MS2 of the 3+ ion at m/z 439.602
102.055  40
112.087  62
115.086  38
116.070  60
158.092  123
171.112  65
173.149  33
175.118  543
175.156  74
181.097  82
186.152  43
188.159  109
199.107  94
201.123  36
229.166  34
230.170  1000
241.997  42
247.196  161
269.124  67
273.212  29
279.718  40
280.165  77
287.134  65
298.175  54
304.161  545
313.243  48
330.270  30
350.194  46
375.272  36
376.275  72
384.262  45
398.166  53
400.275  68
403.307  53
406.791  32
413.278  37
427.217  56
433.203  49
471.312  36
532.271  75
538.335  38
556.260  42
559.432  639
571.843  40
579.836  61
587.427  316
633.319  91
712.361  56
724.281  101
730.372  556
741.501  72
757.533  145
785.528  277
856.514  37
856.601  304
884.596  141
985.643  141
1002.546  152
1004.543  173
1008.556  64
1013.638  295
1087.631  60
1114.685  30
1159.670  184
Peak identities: 175.118 (y1 +R) | 304.161 (y2 +E) | 433.203 (y3 +E) | 532.271 (y4 +V) | 633.319 (y5 +T) | 730.372 (y6 +P) | 587.427 (b1 +[TMT6plex]-K[TMT6plex]) | 785.528 (b3 +PT) | 884.596 (b4 +V) | 1013.638 (b5 +E) | 571.843 (b6++ +E) | 158.092 (y1-NH3) | 287.134 (y2-NH3) | 712.361 (y6-H2O) | 384.262 (b3-H2O++) | 559.432 (a1) | 757.533 (a3) | 856.601 (a4) | 985.643 (a5) | 171.112 (int(PT-CO)) | 181.097 (int(PT-H2O)) | 199.107 (int(PT)) | 201.123 (int(TV)) | 280.165 (int(PTV-H2O)) | 298.175 (int(PTV)) | 427.217 (int(PTVE)) | 556.260 (int(PTVEE)) | 102.055 (imm(E)) | 112.087 (imm(R-NH3)) | 230.170 (tag ion)
Possible peptides:
1. [TMT6plex]-K[TMT6plex]PTVEER [confident]
Mods: a TMT 6/10/11-plex tag on the N-terminus and a TMT 6/10/11-plex tag on K1; Formula: C52[13C]8H103N13[15N]2O17; Calculated monoisotopic mass: 1315.7865 Da; Explained intensity: 73%; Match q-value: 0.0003; From protein: E3 SUMO-protein ligase RanBP2 (Ranbp2, Q9ERU9); Protein positions: 2552-2558; Protein's organism: Mus musculus; Order not shown by the fragments: none

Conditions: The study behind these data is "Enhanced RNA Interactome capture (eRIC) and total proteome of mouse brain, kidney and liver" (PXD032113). Sample organism: Mus musculus. Ex vivo enhanced RNA interactome capture (eRIC) was used to define the RNA-bound proteomes of mouse brain, kidney and liver, comparing UV-crosslinked organ cryosections with non-crosslinked controls and with the total proteome input. Proteins were proteolysed with trypsin. The measurements were made on Orbitrap Fusion Lumos.